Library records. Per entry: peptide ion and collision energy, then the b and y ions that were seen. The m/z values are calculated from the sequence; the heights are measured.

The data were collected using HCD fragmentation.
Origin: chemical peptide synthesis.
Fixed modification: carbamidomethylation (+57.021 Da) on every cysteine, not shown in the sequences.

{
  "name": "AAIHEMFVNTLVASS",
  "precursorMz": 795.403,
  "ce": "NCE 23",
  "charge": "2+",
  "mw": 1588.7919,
  "mz": [193.082, 264.119, 363.187, 476.271, 507.247, 522.267, 557.771, 614.313, 653.308, 663.847, 699.366, 742.882, 800.376, 899.444, 1013.487, 1114.535, 1227.619, 1326.688, 1397.725],
  "intensity": [0.14, 0.13, 0.15, 0.03, 0.07, 0.04, 0.65, 0.85, 0.06, 1.00, 0.55, 0.29, 0.08, 0.20, 0.09, 0.21, 0.28, 0.25, 0.08],
  "annotation": ["y2", "y3", "y4", "y5", "b9++", "b5", "b10++", "b11++", "b6", "b12++", "b13++", "b14++", "b7", "b8", "b9", "b10", "b11", "b12", "b13"]
}

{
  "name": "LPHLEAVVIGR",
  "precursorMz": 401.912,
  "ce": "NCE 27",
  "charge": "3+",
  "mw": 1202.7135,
  "mz": [173.116, 175.119, 211.144, 222.650, 232.140, 295.668, 331.187, 345.224, 348.203, 444.293, 461.287, 497.296, 543.361, 545.822, 590.330, 614.398, 661.367, 743.441, 760.435, 856.525, 859.504],
  "intensity": [0.04, 0.11, 0.01, 0.08, 0.36, 0.02, 0.03, 1.00, 0.08, 0.88, 0.04, 0.05, 0.08, 0.08, 0.10, 0.05, 0.47, 0.05, 0.33, 0.06, 0.06],
  "annotation": ["y3++", "y1", "b2", "y4++", "y2", "b5++", "b6++", "y3", "b3", "y4", "b4", "y9++", "y5", "y10++", "b5", "y6", "b6", "y7", "b7", "y8", "b8"]
}

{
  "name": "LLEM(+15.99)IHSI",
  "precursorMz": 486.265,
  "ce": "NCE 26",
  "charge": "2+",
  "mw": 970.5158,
  "mz": [132.102, 219.134, 227.175, 356.193, 373.181, 420.718, 429.723, 469.277, 503.253, 616.312, 745.355, 753.396, 840.428, 858.439],
  "intensity": [0.07, 0.08, 0.34, 0.10, 0.07, 0.05, 0.17, 0.06, 0.03, 0.13, 1.00, 0.02, 0.04, 0.34],
  "annotation": ["y1", "y2", "b2", "y3", "y6++", "b7++", "y7++", "y4", "b4", "y5", "y6", "b6", "b7", "y7"]
}

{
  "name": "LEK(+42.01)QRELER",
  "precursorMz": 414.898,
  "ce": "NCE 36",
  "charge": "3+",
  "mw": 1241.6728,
  "mz": [175.119, 243.134, 304.162, 351.698, 415.728, 417.246, 500.780, 546.288, 565.302, 826.442],
  "intensity": [0.51, 0.05, 0.08, 0.06, 0.11, 0.13, 0.73, 0.15, 1.00, 0.11],
  "annotation": ["y1", "b2", "y2", "y5++", "y6++", "y3", "y7++", "y4", "y8++", "b6"]
}

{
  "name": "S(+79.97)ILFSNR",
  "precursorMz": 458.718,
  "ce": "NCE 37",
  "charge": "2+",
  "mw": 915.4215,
  "mz": [175.119, 281.090, 289.162, 376.194, 394.174, 523.262, 636.346, 749.430],
  "intensity": [0.17, 0.05, 0.04, 0.38, 0.02, 1.00, 0.70, 0.04],
  "annotation": ["y1", "b2", "y2", "y3", "b3", "y4", "y5", "y6"]
}

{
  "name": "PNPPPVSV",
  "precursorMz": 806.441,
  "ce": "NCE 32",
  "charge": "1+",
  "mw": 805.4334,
  "mz": [212.103, 309.156, 401.239, 406.208, 498.292, 595.345, 709.388],
  "intensity": [0.09, 0.03, 0.06, 0.03, 0.35, 1.00, 0.01],
  "annotation": ["b2", "b3", "y4", "b4", "y5", "y6", "y7"]
}

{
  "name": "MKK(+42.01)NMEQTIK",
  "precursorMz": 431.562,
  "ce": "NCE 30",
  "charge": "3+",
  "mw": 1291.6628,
  "mz": [147.113, 260.143, 260.197, 272.649, 338.169, 361.245, 375.197, 402.691, 430.248, 466.720, 489.303, 544.291, 581.318, 618.346, 675.332, 749.386, 804.374, 863.429, 932.433, 1033.535],
  "intensity": [1.00, 0.08, 0.43, 0.09, 0.08, 0.48, 0.09, 0.09, 0.24, 0.05, 0.61, 0.42, 0.84, 0.95, 0.16, 0.25, 0.10, 0.13, 0.02, 0.11],
  "annotation": ["y1", "b2", "y2", "b4++", "b5++", "y3", "y6++", "b6++", "b3", "b7++", "y4", "b4", "y9++", "y5", "b5", "y6", "b6", "y7", "b7", "y8"]
}